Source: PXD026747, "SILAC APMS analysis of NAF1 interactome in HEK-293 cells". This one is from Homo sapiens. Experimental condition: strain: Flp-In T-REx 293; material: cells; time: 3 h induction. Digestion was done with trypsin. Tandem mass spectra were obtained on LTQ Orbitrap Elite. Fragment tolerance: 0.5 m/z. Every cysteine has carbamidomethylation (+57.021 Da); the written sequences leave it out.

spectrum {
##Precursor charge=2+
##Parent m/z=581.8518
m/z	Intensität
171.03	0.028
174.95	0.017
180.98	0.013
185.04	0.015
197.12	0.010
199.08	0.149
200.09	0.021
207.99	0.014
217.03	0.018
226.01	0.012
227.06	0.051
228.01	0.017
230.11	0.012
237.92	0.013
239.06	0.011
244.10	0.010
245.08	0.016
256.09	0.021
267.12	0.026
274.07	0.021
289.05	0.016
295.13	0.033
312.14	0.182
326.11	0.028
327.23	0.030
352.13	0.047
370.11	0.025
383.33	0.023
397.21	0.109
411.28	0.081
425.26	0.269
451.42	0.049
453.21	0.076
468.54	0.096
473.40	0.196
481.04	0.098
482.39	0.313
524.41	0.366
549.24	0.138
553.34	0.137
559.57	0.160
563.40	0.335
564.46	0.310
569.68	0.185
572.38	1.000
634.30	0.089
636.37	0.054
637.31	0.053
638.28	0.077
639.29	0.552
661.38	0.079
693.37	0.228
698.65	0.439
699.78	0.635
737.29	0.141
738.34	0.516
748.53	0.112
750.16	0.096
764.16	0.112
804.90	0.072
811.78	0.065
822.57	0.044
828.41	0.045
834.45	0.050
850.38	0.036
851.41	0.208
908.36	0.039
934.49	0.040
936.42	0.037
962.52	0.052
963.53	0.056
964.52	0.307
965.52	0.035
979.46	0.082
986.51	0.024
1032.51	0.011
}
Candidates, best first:
#1 VVLIVGETGSGK[+4.0251]: near certain, 99%
Mods: a SILAC label on K12; Matched intensity: 48%; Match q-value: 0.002; Source protein: 3'-5' RNA helicase YTHDC2 (YTHDC2, Q9H6S0); Protein positions: 211-222; Measured neutral mass: 1161.689 Da; Residues the ladder does not order: G6-E7, S10-K12
Annotation:
m/z 572.38: precursor-18^2
m/z 639.29: y7
m/z 738.34: y8
m/z 524.41: b5
m/z 563.40: b6-18
m/z 964.52: y10
m/z 425.26: b4
m/z 851.41: y9
m/z 312.14: b3
m/z 199.08: b2
m/z 553.34: a6
m/z 397.21: a4
m/z 453.21: y5
m/z 834.45: y9-17
m/z 352.13: y4
m/z 850.38: b9-18
m/z 965.52: y10+i
m/z 295.13: y3
m/z 171.03: a2